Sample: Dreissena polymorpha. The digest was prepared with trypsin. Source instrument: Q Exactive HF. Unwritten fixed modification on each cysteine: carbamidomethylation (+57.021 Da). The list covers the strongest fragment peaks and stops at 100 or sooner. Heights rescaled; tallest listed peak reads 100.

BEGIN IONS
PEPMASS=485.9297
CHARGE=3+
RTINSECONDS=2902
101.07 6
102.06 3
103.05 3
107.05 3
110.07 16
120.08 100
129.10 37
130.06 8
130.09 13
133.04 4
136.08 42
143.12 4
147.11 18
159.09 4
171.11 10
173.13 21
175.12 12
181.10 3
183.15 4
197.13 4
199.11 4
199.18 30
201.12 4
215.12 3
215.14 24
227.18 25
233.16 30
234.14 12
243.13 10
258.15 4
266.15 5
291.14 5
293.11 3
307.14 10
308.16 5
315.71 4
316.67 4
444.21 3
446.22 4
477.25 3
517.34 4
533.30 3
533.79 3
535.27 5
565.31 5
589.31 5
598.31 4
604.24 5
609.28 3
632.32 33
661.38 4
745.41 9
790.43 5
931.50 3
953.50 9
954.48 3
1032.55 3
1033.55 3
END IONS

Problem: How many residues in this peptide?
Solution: 12 residues in total.

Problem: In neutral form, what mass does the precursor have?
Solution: 1454.767 Da, i.e. (m/z − 1.00728) × 3.

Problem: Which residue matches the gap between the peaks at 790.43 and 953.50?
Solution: The gap equals 163.07 and corresponds to tyrosine (Y), which has a residue mass of 163.06.

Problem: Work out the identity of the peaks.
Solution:
m/z 120.08: Imm-F
m/z 136.08: Imm-Y
m/z 129.10: y1-18
m/z 233.16: a2
m/z 215.14: IE-28 internal
m/z 173.13: IS-28 internal
m/z 147.11: y1
m/z 130.09: y1-17
m/z 234.14: y2
m/z 243.13: IE internal
m/z 171.11: GI internal
m/z 953.50: y8
m/z 589.31: y10-18^2
m/z 790.43: y7
m/z 143.12: GI-28 internal
m/z 201.12: IS internal
m/z 258.15: y5-18^2
m/z 598.31: y10^2
m/z 661.38: y6
m/z 533.79: y9^2
m/z 477.25: y8^2
m/z 102.06: Imm-E
m/z 533.30: y5
m/z 444.21: EKEG internal
m/z 293.11: YE internal

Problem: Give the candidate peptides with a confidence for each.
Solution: FIELYEKEGISK - almost certain, 99%

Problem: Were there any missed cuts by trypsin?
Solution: 1 in total, after K7.

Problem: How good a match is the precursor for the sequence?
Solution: The calculated m/z is 485.9292, so the error is +1.1 ppm.